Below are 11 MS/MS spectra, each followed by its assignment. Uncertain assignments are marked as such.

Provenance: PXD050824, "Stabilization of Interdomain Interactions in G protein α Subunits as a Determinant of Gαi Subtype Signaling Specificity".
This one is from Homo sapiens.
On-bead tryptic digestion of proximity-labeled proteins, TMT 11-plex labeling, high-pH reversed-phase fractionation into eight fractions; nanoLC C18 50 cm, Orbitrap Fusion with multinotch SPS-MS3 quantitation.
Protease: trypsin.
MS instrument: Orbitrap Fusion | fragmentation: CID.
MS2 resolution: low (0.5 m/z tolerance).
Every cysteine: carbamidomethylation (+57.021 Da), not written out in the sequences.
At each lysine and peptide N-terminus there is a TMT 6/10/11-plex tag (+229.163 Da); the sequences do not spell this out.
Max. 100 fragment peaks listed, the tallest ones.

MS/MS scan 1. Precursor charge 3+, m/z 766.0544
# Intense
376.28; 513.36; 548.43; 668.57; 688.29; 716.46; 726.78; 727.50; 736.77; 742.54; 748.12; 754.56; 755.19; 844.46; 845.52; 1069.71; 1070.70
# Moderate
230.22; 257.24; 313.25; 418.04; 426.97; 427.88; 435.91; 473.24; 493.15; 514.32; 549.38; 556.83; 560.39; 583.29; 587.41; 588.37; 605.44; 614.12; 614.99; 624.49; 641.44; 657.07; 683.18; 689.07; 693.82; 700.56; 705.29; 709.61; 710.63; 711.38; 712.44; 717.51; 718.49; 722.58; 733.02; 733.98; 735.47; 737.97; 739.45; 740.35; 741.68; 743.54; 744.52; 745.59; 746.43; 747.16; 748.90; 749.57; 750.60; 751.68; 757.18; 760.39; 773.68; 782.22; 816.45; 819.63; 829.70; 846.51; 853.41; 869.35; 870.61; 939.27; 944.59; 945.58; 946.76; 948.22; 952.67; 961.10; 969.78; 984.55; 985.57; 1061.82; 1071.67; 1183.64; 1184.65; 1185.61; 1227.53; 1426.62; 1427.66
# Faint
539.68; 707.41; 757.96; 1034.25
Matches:
- GNWEQPQN(+0.98)QNQTQHK	50%
- GNWEQPQNQN(+0.98)QTQHK	25%
- GNWEQPQ(+0.98)NQNQTQHK	10%
- GNWEQPQNQ(+0.98)NQTQHK	5%
Same sequence; the site is what is uncertain.
Taxon: Homo sapiens | Precursor neutral mass: 2295.141 Da
Identified fragments, taking the likeliest candidate: 844.46 (b5), 845.52 (b5+i), 742.54 (y4), 726.78 (y10^2), 513.36 (y2), 376.28 (y1), 716.46 (b4), 1069.71 (b7), 587.41 (b3), 961.10 (b14^2), 760.39 (precursor-H2O^3), 514.32 (y2+i), 641.44 (y3), 1184.65 (b8), 782.22 (y11-H2O^2), 1426.62 (b10), 588.37 (b3+i), 1185.61 (b8+i), 257.24 (y2^2), 624.49 (y3-NH3), 984.55 (y6), 870.61 (y5), 1427.66 (b10+i), 743.54 (y4+i), 657.07 (b9^2), 435.91 (y5^2), 605.44 (y8-H2O^2), 556.83 (y7^2)

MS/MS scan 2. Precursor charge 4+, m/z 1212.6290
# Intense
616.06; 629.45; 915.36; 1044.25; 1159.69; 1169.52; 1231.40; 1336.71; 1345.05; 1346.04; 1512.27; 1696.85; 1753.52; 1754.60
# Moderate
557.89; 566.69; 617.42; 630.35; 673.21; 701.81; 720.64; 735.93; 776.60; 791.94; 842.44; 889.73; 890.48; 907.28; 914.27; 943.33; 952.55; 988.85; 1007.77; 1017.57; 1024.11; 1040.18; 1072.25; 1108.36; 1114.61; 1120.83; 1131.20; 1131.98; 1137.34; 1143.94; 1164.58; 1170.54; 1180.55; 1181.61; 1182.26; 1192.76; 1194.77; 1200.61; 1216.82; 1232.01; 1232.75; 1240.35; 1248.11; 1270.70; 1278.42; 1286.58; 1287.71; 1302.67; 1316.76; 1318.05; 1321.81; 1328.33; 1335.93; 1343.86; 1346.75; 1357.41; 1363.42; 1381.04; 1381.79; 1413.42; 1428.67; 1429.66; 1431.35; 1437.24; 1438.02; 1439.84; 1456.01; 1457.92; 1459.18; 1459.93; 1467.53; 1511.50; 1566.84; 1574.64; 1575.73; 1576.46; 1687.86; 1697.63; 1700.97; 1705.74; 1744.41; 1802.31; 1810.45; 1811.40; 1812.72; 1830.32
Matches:
- TNIAFLQNVLNNQQFLAGTVDTQFIDENPELFQLRPAQN(+0.98)R	25%
- TNIAFLQNVLNNQQFLAGTVDTQ(+0.98)FIDENPELFQLRPAQNR	20%
- TNIAFLQNVLNNQQFLAGTVDTQFIDEN(+0.98)PELFQLRPAQNR	10%
- TNIAFLQNVLNNQQFLAGTVDTQFIDENPELFQ(+0.98)LRPAQNR	10%
Same sequence; the site is what is uncertain.
Precursor neutral mass: 4846.487 Da
Identified fragments, taking the likeliest candidate: 1345.05 (y23^2), 616.06 (b9^2), 629.45 (b4), 776.60 (b5), 1381.04 (b23^2 or y24^2), 1316.76 (y22^2 or b22^2), 1017.57 (b7), 1131.20 (y29^3), 1343.86 (b10), 1437.24 (y25^2), 1114.61 (b8-NH3), 1216.82 (y20^2), 630.35 (b4+i), 889.73 (b6), 1457.92 (b11), 1439.84 (b11-H2O)

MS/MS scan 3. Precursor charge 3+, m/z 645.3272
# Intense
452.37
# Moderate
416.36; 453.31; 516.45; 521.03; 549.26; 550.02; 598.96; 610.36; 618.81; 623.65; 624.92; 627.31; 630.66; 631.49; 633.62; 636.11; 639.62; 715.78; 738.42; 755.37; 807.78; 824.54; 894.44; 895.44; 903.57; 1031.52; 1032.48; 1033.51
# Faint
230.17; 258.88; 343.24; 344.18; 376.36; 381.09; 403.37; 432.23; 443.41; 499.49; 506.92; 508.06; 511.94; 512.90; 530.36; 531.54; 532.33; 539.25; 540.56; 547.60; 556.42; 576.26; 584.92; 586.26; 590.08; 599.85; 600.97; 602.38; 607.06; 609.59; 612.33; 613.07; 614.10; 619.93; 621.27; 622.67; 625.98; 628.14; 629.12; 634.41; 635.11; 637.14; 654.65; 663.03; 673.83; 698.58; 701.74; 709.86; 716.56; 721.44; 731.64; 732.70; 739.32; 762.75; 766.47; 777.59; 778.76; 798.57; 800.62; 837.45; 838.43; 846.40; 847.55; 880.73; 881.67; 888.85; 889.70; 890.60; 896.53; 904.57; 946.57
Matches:
- RLW(+31.99)ADHGVQACFGR	65%
Precursor neutral mass: 1932.960 Da
Identified fragments: 452.37 (b5^2), 1031.52 (y9), 1032.48 (y9+i), 894.44 (y8), 639.62 (precursor-H2O^3), 521.03 (b6^2), 738.42 (y6), 895.44 (y8+i), 610.36 (y5), 903.57 (b5), 739.32 (y6+i), 837.45 (y7), 838.43 (y7+i), 539.25 (y4), 499.49 (b2), 904.57 (b5+i)

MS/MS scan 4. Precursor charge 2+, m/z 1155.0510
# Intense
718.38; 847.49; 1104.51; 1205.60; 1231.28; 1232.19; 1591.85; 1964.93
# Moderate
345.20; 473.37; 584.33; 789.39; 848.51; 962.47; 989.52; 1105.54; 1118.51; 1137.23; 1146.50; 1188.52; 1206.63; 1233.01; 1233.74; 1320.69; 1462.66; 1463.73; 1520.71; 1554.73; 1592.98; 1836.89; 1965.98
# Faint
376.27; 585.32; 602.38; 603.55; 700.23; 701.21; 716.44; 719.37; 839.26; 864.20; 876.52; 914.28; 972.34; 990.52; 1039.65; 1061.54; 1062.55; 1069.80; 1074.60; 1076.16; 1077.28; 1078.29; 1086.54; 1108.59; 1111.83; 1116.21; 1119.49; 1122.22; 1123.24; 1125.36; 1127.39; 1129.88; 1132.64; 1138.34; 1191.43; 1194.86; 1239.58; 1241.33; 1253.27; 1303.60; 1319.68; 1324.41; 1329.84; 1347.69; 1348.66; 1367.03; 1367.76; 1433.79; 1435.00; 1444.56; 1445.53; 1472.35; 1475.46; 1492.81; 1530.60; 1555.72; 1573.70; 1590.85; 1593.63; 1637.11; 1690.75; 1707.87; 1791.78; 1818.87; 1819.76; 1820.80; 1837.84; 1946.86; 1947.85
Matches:
- N(+0.98)GSNDASLDSGVDMNEPK	95%
Formula: C88[13C]8H155N23[15N]2O38S | Taxon: Homo sapiens | Precursor neutral mass: 2308.087 Da | Stretches of unproven order: G2-D5
Identified fragments: 1104.51 (b9), 1205.60 (y9), 847.49 (y5), 1964.93 (y17), 1591.85 (y13), 718.38 (b5), 473.37 (y2), 1462.66 (b13), 1836.89 (b16), 1206.63 (y9+i), 345.20 (b1), 1105.54 (b9+i), 1965.98 (y17+i), 962.47 (y6), 1320.69 (y10), 1592.98 (y13+i), 1118.51 (y8), 989.52 (b8), 1520.71 (y12), 789.39 (b6), 1463.73 (b13+i), 1188.52 (y9-NH3), 584.33 (y3-H2O), 1837.84 (b16+i), 1947.85 (y17-NH3), 1593.63 (b14), 716.44 (y4), 1707.87 (b15), 1086.54 (b9-H2O), 1119.49 (y8+i), 1061.54 (y7), 1347.69 (b12), 876.52 (b7), 1191.43 (b10), 1946.86 (y17-H2O), 1433.79 (y11), 602.38 (y3), 1818.87 (b16-H2O), 376.27 (y1), 719.37 (b5+i), 1690.75 (b15-NH3), 1573.70 (y13-H2O), 990.52 (b8+i), 1303.60 (y10-NH3), 1062.55 (y7+i)

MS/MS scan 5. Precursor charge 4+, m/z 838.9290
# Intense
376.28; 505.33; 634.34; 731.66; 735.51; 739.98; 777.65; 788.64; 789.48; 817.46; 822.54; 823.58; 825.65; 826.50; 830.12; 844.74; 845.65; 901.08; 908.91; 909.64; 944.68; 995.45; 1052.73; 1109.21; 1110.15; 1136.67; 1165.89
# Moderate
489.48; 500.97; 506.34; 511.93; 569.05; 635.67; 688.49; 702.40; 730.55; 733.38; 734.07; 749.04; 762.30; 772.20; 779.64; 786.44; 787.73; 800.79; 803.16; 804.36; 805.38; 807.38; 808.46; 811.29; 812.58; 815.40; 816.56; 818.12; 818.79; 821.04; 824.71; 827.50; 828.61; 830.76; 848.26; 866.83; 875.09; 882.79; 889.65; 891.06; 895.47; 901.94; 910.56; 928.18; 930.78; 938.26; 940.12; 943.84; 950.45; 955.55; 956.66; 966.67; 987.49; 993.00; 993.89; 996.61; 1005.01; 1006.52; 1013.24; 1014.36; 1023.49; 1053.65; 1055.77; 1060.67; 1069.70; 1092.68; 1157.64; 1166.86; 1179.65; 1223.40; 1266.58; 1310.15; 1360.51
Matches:
- IRQEDENFNSLLQN(+0.98)GDILNSSTEEK	98%
Formula: C136[13C]8H232N36[15N]2O53 | Taxon: Homo sapiens | Precursor neutral mass: 3351.687 Da | Stretches of unproven order: I1-E6, N7-N9, S10-L11, L12-Q13, G15-D16, N19-S20
Identified fragments: 1109.21 (b17^2), 908.91 (b13^2), 788.64 (b11^2), 505.33 (y2), 1052.73 (b16^2), 376.28 (y1), 1136.67 (y8), 634.34 (y3), 1165.89 (b18^2), 822.54 (y5), 735.51 (y4), 688.49 (b9^2), 1023.49 (y7), 966.67 (b14^2), 569.05 (y8^2), 500.97 (b6^2), 889.65 (y14^2), 1360.51 (b22^2), 1006.52 (y7-NH3), 506.34 (y2+i)

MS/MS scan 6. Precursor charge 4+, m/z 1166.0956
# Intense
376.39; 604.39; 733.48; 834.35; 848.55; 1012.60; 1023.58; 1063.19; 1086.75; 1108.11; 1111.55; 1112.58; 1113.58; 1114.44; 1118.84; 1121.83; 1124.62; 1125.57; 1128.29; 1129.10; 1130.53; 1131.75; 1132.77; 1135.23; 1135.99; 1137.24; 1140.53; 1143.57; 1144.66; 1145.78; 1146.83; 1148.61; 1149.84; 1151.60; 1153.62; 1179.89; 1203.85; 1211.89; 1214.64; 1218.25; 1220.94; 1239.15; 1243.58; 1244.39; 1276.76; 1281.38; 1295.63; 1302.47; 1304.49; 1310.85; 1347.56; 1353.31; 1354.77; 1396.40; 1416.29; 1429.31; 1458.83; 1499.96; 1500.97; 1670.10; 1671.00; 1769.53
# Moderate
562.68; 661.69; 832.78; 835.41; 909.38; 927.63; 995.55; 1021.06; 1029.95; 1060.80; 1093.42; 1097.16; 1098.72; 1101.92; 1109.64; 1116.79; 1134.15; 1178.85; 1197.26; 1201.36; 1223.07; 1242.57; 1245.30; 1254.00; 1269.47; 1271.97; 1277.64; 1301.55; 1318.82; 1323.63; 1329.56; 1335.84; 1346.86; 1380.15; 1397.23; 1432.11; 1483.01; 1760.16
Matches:
- HPAELAM(+15.99)EPTPELPAEVLMVEVENVVHEDFQVTEEVK picked at isotope +2	65%
- HPAELAM(+15.99)EPTPELPAEVLMVEVEN(+0.98)VVHEDFQVTEEVK picked at isotope +1	20%
- HP(+15.99)AELAMEPTPELPAEVLMVEVENVVHEDFQVTEEVK picked at isotope +2	5%
- H(+15.99)PAELAMEPTPELPAEVLMVEVENVVHEDFQVTEEVK picked at isotope +2	5%
Taxon: Homo sapiens | Precursor neutral mass: 4660.353 Da (M+2 peak)
Identified fragments, taking the likeliest candidate: 1124.62 (b8), 1125.57 (b8+i), 1113.58 (y27^3), 1499.96 (y24^2), 834.35 (y5), 1179.89 (y18^2), 1151.60 (b19^2 or b29^3), 604.39 (y3), 376.39 (y1), 848.55 (b6), 733.48 (y4), 1380.15 (b23^2), 835.41 (y5+i), 1201.36 (b20^2), 995.55 (b7), 1301.55 (y20^2), 1323.63 (y9)

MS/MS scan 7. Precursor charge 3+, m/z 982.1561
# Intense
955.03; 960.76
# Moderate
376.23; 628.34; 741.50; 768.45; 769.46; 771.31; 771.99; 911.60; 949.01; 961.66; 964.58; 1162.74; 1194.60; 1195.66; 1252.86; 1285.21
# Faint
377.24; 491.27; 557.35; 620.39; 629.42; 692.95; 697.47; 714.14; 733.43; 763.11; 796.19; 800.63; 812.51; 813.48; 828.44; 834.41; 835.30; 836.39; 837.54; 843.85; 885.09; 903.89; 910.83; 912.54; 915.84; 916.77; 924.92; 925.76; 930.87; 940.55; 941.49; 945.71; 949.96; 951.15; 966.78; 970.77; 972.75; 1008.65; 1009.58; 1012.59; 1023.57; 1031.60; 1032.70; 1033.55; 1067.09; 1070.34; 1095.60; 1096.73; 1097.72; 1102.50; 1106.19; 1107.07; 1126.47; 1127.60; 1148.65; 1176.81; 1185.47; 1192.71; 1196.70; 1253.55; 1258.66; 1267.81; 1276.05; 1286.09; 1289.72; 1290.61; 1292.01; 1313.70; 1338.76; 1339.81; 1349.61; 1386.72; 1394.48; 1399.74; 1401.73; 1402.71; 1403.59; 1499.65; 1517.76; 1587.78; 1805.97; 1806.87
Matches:
- NNVAIAVTYN(+0.98)HDGSYSM(+15.99)QIEDK	60%
- NNVAIAVTYNHDGSYSM(+15.99)QIEDK picked at isotope +1	5%
Deamidation and a 13C precursor both add about 1 Da.
Precursor neutral mass: 2943.446 Da
Identified fragments, taking the likeliest candidate: 960.76 (b16-NH3^2), 1285.21 (b21^2), 741.50 (b5), 911.60 (b7), 1194.60 (y19^2), 628.34 (b4), 771.99 (b12^2), 376.23 (y1), 620.39 (y3), 1402.71 (y10), 1095.60 (y7), 491.27 (y2), 1403.59 (y10+i), 812.51 (b6), 1102.50 (y17^2), 1096.73 (y7+i), 1012.59 (b8), 800.63 (b13^2), 1258.66 (y8), 912.54 (b7+i), 557.35 (b3), 1517.76 (y11), 813.48 (b6+i), 629.42 (b4+i)

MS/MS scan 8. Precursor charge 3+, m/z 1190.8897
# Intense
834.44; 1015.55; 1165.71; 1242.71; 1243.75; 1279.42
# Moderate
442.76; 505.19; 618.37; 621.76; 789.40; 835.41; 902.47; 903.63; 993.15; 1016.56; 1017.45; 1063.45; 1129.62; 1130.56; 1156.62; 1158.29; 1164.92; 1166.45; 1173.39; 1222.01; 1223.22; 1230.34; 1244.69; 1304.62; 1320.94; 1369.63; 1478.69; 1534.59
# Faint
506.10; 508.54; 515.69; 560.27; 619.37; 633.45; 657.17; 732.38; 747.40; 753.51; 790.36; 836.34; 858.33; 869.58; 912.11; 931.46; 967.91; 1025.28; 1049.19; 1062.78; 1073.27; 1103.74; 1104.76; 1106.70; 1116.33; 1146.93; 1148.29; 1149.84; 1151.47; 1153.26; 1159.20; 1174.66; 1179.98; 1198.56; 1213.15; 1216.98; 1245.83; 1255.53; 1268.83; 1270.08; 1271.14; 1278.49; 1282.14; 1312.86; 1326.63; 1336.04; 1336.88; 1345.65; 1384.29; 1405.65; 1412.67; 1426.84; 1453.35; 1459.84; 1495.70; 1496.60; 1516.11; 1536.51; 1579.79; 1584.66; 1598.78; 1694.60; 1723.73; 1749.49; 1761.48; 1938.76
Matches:
- DSQQTLINIPSLNDSDS(+79.97)EIEDISEIESNR	65%
- DSQQTLINIPSLNDS(+79.97)DSEIEDISEIESNR	25%
Same sequence; the site is what is uncertain.
Taxon: Homo sapiens | Precursor neutral mass: 3569.647 Da
Identified fragments, taking the likeliest candidate: 1242.71 (b9), 1243.75 (b9+i), 1015.55 (b7), 834.44 (y7), 1222.01 (y21^2), 835.41 (y7+i), 1369.63 (b22^2), 1129.62 (b8), 902.47 (b6), 1164.92 (y20^2), 1304.62 (y11), 903.63 (b6+i), 1130.56 (b8+i), 618.37 (y5), 789.40 (b5), 505.19 (y4), 747.40 (y6), 1426.84 (b11), 790.36 (b5+i), 560.27 (b3), 858.33 (y14^2), 1412.67 (b23^2)

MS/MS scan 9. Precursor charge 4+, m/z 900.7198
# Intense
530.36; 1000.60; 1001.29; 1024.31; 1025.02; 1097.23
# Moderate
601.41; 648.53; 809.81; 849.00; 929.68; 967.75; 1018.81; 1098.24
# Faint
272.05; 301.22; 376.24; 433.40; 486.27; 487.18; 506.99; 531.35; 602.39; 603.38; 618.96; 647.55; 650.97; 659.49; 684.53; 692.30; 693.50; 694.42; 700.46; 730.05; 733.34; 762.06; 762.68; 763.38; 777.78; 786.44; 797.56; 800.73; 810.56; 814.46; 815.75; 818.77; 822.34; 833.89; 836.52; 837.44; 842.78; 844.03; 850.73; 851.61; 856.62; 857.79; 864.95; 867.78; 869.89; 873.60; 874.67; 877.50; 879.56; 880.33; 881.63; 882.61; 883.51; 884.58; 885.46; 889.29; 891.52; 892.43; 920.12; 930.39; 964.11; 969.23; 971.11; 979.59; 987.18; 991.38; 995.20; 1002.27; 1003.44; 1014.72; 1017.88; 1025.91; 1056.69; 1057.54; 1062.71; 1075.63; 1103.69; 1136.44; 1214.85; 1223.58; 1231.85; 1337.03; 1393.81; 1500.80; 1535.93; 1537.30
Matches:
- NHKEEM(+15.99)SQLTGQN(+0.98)SGDVNVEINVAPGK	35%
- N(+0.98)HKEEM(+15.99)SQLTGQNSGDVNVEINVAPGK	25%
- NHKEEM(+15.99)SQLTGQNSGDVN(+0.98)VEINVAPGK	15%
- NHKEEM(+15.99)SQLTGQ(+0.98)NSGDVNVEINVAPGK	10%
Same sequence; the site is what is uncertain.
Taxon: Homo sapiens | Precursor neutral mass: 3598.850 Da
Identified fragments, taking the likeliest candidate: 1024.31 (b24^3), 1000.60 (b23^3), 530.36 (y3), 601.41 (y4), 967.75 (b4 or b22^3), 929.68 (b12^2 or b21^3), 531.35 (y3+i), 602.39 (y4+i), 810.56 (a3), 376.24 (y1), 987.18 (b13^2), 762.06 (y13-H2O^2), 1535.93 (b24^2)

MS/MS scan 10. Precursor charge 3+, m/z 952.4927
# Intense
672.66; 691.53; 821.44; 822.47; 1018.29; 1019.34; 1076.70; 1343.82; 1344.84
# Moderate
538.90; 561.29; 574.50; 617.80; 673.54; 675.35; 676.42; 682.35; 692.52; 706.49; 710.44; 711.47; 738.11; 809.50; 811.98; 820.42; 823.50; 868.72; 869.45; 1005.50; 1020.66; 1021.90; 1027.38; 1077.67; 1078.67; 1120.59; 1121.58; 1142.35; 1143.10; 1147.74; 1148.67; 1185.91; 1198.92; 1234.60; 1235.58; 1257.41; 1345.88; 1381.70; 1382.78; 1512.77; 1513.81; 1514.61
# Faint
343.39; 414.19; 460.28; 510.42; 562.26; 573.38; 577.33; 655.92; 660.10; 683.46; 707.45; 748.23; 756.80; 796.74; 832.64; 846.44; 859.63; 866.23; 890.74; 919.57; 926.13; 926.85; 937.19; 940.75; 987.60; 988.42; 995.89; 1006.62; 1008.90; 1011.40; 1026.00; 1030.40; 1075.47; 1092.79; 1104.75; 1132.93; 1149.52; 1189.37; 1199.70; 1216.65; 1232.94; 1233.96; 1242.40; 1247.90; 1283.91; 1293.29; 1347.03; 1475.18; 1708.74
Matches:
- IYAEDPSN(+0.98)NFMPVAGPLVHLSTPR	95%
Formula: C126[13C]4H200N31[15N]O38S | Taxon: Homo sapiens | Precursor neutral mass: 2854.456 Da | Stretches of unproven order: Y2-A3, P6-S7, P12-V13, G15-L17, S21-R24
Identified fragments: 821.44 (b5), 1018.29 (y19^2), 1343.82 (y13), 691.53 (b10^2), 822.47 (b5+i), 672.66 (y13^2), 1344.84 (y13+i), 1076.70 (y10), 1512.77 (b11), 868.72 (y16^2), 1513.81 (b11+i), 1147.74 (y11), 1120.59 (b8), 710.44 (y6), 1077.67 (y10+i), 574.50 (y11^2), 1148.67 (y11+i), 1142.35 (b19^2), 706.49 (b4), 738.11 (y14^2), 1198.92 (b20^2), 1381.70 (b10), 1005.50 (b7), 1121.58 (b8+i), 1382.78 (b10+i), 809.50 (y7), 1234.60 (b9), 711.47 (y6+i), 538.90 (y10^2), 987.60 (b7-H2O), 926.13 (y17^2), 573.38 (y5), 460.28 (y4), 707.45 (b4+i), 1006.62 (b7+i), 577.33 (b3), 1216.65 (b9-H2O), 343.39 (b1)

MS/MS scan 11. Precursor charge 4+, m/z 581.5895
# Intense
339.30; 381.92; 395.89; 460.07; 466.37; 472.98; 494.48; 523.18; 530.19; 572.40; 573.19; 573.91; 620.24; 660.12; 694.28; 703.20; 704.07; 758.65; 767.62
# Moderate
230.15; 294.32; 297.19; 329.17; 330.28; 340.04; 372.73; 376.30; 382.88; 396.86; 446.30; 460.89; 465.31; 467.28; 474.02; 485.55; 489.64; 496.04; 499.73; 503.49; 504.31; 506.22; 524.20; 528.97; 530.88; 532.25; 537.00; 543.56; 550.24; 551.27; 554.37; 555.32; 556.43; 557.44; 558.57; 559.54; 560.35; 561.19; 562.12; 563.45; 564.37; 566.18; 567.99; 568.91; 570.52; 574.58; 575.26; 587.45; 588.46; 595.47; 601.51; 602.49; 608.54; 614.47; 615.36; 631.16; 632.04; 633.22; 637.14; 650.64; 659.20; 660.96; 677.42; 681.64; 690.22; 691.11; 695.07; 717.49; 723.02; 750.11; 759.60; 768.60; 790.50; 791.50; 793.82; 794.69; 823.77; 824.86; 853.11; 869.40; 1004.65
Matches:
- VHGPGIQSGTTN(+0.98)KPNK	80%
- VHGPGIQ(+0.98)SGTTNKPNK	10%
Same sequence; the site is what is uncertain.
Taxon: Homo sapiens | Precursor neutral mass: 2322.329 Da
Identified fragments, taking the likeliest candidate: 703.20 (y9^2), 460.07 (b7^2), 767.62 (y10^2), 472.98 (y4^2), 660.12 (y8^2), 395.89 (b6^2), 523.18 (b3 or b9-H2O^2), 494.48 (b8-H2O^2), 339.30 (b5^2), 466.37 (b2), 620.24 (b4 or y14^3), 587.45 (y3), 790.50 (b6), 503.49 (b8^2), 791.50 (b6+i), 294.32 (y3^2), 467.28 (b2+i), 329.17 (b1), 677.42 (b5), 376.30 (y1)